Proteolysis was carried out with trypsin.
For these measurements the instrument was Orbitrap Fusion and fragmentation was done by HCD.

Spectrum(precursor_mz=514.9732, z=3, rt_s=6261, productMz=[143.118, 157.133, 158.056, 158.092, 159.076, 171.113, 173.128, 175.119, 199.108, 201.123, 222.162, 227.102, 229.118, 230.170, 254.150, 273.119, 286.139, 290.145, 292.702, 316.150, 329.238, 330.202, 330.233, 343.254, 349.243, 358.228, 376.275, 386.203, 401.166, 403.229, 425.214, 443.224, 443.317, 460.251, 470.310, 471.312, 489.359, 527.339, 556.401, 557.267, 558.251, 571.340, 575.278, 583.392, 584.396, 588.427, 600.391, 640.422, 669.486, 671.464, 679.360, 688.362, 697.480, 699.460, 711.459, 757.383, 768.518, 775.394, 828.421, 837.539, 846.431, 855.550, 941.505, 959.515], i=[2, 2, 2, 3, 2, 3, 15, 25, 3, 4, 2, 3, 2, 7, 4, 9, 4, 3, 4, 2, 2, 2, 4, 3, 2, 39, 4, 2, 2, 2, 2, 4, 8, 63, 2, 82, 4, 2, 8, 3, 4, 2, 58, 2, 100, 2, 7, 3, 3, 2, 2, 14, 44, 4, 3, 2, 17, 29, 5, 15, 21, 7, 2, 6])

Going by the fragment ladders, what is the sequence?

The precursor ion (m/z 514.9732, charge 3+) has a neutral mass of 1541.898 Da.

y series, read from the C-terminus, starting from water plus a proton (19.018):
y1 175.119: +156.101 = R
y2 290.145: +115.026 = D
y3 403.229: +113.084 = L/I
y4 460.251: +57.022 = G
y5 575.278: +115.027 = D
y6 688.362: +113.084 = L/I
y7 775.394: +87.032 = S
y8 846.431: +71.037 = A
y9 959.515: +113.084 = L/I
Gap between the last y ion and the whole peptide (MH+): 583.39 = a stretch of undetermined residues

The b ladder begins at 1.007 (a proton) and is read from the N-terminus:
b1 358.228: +357.221 = Q with the terminal +229.16
b2 471.312: +113.084 = L/I
b3 584.396: +113.084 = L/I
b4 697.480: +113.084 = L/I
b5 768.518: +71.038 = A
b6 855.550: +87.032 = S

The peptide matched here is [TMT6plex]-QLLLASIDGLDR; its mass is calculated as 1541.898 Da. The mass differences alone cannot distinguish L from I.

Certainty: confident, 99%
Ions assigned:
143.118 → int(GL-CO)
158.092 → y1-NH3
159.076 → int(AS)
171.113 → int(GL)
173.128 → int(SI-CO)
175.119 → y1
201.123 → int(SI)
229.118 → int(ID)
230.170 → intact tag
273.119 → y2-NH3
286.139 → int(IDG)
290.145 → y2
316.150 → int(SID)
330.233 → a1
358.228 → b1
386.203 → y3-NH3
401.166 → int(DGLD)
403.229 → y3
443.224 → y4-NH3
443.317 → a2
460.251 → y4
471.312 → b2
556.401 → a3
557.267 → y5-H2O
558.251 → y5-NH3
575.278 → y5
584.396 → b3
669.486 → a4
688.362 → y6
697.480 → b4
757.383 → y7-H2O
768.518 → b5
775.394 → y7
828.421 → y8-H2O
837.539 → b6-H2O
846.431 → y8
855.550 → b6
941.505 → y9-H2O
959.515 → y9